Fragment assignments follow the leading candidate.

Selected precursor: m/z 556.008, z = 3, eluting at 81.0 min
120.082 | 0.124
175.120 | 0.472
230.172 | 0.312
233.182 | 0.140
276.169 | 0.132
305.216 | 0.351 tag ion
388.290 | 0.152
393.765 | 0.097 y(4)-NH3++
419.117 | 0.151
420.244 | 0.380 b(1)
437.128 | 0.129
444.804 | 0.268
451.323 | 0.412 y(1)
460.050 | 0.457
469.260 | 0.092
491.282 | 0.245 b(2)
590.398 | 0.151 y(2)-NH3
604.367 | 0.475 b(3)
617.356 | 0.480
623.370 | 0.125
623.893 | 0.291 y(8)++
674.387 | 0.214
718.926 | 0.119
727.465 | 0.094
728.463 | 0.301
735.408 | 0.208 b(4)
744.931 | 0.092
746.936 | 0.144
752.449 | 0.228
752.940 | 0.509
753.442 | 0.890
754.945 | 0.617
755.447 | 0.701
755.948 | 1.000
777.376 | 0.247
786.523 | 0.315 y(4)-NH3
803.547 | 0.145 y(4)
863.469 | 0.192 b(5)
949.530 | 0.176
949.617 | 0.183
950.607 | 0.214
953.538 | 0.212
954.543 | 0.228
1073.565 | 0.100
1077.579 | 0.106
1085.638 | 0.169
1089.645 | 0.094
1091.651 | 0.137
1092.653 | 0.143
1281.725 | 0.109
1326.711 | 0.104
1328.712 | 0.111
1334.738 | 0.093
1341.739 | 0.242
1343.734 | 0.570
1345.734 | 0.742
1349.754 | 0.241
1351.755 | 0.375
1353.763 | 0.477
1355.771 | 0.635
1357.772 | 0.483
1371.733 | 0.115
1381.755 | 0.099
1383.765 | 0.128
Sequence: (+304.21)-DALMQPVRK(+304.21)
Assignment confidence: secure, 99%
Elemental formula: C61[13C]14H130N16[15N]4O19S | Monoisotopic mass: 1664.9893 Da | Bonds covered: 6 of 8 | Taxon: Mus musculus | Precursor neutral mass: 1665.002 Da

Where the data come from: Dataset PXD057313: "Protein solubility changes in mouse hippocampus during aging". Taxonomy: Mus musculus. Sample details: run type: fraction series; material: hippocampus; fraction: 9. The digestion used trypsin. Instrument: Orbitrap Exploris 480; fragmentation: HCD.